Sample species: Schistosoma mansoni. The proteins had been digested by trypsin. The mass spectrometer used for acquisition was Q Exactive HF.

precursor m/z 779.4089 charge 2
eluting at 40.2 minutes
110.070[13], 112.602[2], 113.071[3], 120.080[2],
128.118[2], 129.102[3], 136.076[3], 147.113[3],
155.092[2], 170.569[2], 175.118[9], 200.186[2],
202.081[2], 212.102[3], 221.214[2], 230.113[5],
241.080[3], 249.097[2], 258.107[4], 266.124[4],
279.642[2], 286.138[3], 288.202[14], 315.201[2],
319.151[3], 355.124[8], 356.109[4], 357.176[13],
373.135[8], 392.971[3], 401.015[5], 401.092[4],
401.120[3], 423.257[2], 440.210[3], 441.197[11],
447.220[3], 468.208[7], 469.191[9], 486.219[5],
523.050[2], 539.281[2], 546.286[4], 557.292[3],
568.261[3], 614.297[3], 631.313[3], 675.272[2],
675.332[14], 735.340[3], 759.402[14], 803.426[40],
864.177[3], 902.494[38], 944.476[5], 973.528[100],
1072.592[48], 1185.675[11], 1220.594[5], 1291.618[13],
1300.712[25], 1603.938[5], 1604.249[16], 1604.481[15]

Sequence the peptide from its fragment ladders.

The 2+ precursor ion, m/z 779.4089, has neutral mass 1556.803 Da.

From the C-terminus, the y series, with water plus one proton (19.018) as its origin:
y1 175.118: +156.100 = R
y2 288.202: +113.084 = L/I
y4 546.286: +258.084 = perhaps E + E
y5 675.332: +129.046 = E
y6 803.426: +128.094 = K
y7 902.494: +99.068 = V
y8 973.528: +71.034 = A
y9 1072.592: +99.064 = V
y10 1185.675: +113.083 = L/I
y11 1300.712: +115.037 = D
Remaining mass between the last y ion and MH+: 257.10 = maybe A + W, or C(+57.02) + P, or E + Q; order not shown

For the b series, read from the N-terminus and start from a proton (1.007):
b2 258.107: +257.100 = maybe A + W, or C(+57.02) + P, or E + Q; order not shown
b3 373.135: +115.028 = D
b4 486.219: +113.084 = L/I

Result: [gap 257.100]DLVAVKE[gap 258.084]LR, incomplete where a mass is shown. Leu and Ile weigh the same, so both are written L.

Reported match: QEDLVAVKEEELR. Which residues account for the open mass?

257.100 = QE (calculated 257.101)
258.084 = EE (calculated 258.085)
The peptide's calculated mass is 1556.805 Da.

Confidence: very high
Annotation: y1 at 175.118, y2 at 288.202, y4 at 546.286, y5 at 675.332, y6 at 803.426, y7 at 902.494, y8 at 973.528, y9 at 1072.592, y10 at 1185.675, y11 at 1300.712, b2 at 258.107, b3 at 373.135, b4 at 486.219, b2-NH3 at 241.080, b3-H2O at 355.124, b3-NH3 at 356.109, b4-H2O at 468.208, b4-NH3 at 469.191, b5-NH3 at 568.261, a2 at 230.113